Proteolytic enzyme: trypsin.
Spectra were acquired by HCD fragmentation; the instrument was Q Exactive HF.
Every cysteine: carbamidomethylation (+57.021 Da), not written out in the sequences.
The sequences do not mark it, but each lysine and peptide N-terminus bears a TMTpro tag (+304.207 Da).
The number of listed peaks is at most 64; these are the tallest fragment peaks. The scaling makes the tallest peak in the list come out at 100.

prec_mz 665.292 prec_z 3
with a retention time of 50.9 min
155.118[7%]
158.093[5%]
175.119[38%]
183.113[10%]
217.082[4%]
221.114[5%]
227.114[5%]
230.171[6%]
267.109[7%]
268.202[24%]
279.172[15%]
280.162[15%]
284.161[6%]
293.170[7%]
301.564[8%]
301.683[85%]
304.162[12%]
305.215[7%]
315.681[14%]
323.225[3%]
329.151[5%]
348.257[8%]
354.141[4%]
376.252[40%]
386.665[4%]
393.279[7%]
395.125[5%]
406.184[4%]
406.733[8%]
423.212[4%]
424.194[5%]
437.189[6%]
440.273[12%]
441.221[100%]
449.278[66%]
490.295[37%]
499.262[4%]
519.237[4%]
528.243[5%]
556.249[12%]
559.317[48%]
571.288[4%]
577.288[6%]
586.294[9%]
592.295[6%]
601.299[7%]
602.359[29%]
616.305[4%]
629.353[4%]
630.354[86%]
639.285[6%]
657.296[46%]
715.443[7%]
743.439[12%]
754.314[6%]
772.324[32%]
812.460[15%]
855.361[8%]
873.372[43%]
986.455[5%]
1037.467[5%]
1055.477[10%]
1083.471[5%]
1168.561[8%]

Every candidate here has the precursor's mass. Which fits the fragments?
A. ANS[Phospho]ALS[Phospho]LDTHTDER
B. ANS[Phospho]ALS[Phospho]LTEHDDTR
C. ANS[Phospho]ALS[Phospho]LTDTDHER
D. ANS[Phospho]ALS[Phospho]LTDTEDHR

It is C, ANS[Phospho]ALS[Phospho]LTDTDHER.

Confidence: 0.99
Ion assignments:
mz,ion
441.221,y3
630.354,b4-H3PO4
559.317,b3-H3PO4
657.296,b3
873.372,y7
376.252,b1
175.119,y1
490.295,b2
772.324,y6
743.439,b5-H3PO4
304.162,y2
556.249,y4
1055.477,y9-H3PO4
855.361,y7-H2O
348.257,a1
1168.561,y10-H3PO4
305.215,tag ion
267.109,internal HE
437.189,y7^2
639.285,b3-H2O
754.314,y6-H2O
424.194,y3-NH3
528.243,y9-H3PO4^2
329.151,y5^2
221.114,y3^2
158.093,y1-NH3
986.455,y8
217.082,internal TD
354.141,internal TDH
423.212,y3-H2O
386.665,y6^2